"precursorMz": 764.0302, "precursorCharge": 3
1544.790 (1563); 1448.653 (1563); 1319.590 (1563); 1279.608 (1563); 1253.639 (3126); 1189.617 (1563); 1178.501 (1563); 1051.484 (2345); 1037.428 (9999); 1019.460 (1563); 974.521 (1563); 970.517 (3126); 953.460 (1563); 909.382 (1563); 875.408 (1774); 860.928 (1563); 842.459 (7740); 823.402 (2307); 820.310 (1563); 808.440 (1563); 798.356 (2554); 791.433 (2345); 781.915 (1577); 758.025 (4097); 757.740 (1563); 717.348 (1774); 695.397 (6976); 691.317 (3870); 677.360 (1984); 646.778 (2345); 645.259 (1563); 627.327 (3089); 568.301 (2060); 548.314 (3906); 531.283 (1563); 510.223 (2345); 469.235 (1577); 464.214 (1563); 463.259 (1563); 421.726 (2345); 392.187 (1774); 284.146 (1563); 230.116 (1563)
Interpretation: STDFGHTYQPWQFFASSKR
P(correct): 99%
Close rivals: none found
Modified residues: none
Chemical formula: C106H144N28O30
Monoisotopic mass: 2289.0603 Da
Share of listed intensity explained: 59%
Cleavages seen: 9 of 18
Source protein: Laminin subunit alpha-5 (Lama5, Q61001)
Species: Mus musculus
Order taken from the database: S1-T2, D3-H6, P10-W11, A15-R19
Fragment matches: 548.314 y5; 695.397 y6; 842.459 y7; 421.726 y7++; 970.517 y8; 1253.639 y10; 627.327 y10++; 1544.790 y12; 823.402 y13++; 1051.484 y17++; 645.259 b6; 909.382 b8; 1037.428 b9; 798.356 b13++; 531.283 y5-NH3; 677.360 y6-H2O; 510.223 b9-H2O++; 758.025 parent-H2O+++

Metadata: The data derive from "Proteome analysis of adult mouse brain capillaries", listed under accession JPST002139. Source organism: Mus musculus. Sample details: time: adult. The digest was prepared with trypsin. Source instrument: TripleTOF 5600.